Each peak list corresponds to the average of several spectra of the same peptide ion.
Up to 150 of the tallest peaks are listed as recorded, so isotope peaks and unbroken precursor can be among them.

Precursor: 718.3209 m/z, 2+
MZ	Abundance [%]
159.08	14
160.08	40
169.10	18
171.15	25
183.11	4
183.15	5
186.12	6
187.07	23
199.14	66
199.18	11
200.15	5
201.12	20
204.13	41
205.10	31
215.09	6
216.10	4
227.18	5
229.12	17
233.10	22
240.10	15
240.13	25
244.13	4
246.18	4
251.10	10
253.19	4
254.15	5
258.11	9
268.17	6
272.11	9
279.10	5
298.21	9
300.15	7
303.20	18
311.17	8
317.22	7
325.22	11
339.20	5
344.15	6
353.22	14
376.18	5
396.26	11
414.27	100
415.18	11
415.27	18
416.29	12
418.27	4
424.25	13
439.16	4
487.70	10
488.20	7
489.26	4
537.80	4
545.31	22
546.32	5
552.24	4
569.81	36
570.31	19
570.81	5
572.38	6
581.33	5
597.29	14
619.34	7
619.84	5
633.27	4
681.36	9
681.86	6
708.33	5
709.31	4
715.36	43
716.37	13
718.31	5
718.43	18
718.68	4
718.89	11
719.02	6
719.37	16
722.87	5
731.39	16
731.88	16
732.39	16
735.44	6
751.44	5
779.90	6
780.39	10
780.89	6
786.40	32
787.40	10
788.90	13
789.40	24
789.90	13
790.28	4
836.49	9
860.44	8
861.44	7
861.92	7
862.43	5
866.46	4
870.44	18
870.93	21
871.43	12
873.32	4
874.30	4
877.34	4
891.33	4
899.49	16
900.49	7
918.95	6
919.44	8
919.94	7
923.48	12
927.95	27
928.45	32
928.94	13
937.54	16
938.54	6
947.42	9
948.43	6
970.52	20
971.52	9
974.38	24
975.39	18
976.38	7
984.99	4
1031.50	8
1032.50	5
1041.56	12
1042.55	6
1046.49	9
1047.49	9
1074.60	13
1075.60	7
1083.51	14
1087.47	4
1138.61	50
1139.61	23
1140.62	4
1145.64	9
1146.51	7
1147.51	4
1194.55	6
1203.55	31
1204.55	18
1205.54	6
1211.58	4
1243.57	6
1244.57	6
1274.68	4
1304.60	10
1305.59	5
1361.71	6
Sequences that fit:
- MTGN[Deamidated]GNEWMPIGK, 0.98
Modifications: deamidation on N4
Formula: C61H94N16O20S2
Intensity explained: 23%
Bonds covered: 9 of 12
Protein's organism: Escherichia coli
Order taken from the database: G3-N4, G5-N6, G12-K13
Matched peaks: 414.27 [y4]; 204.13 [y2]; 205.10 [a2]; 1203.55 [y11]; 545.31 [y5]; 233.10 [b2]; 415.27 [y4 iso1]; 1204.55 [y11 iso1]; 731.39 [y6]; 415.18 [internal-WMP]; 396.26 [y4-18]; 1304.60 [y12]; 272.11 [b3-18]; 1031.50 [y9]; 860.44 [y7]; 317.22 [y3]; 861.44 [y7 iso1]; 186.12 [y2-18]; 1205.54 [y11 iso2]; 215.09 [b2-18]; 268.17 [internal-PIG]; 1305.59 [y12 iso1]; 546.32 [y5 iso1]; 862.43 [y7 iso2]; 1032.50 [y9 iso1]; 891.33 [b8]; 709.31 [precursor-18^2+]; 874.30 [b8-17]; 873.32 [b8-18]

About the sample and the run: The sample under study is from Escherichia coli. Fragmentation technique: HCD.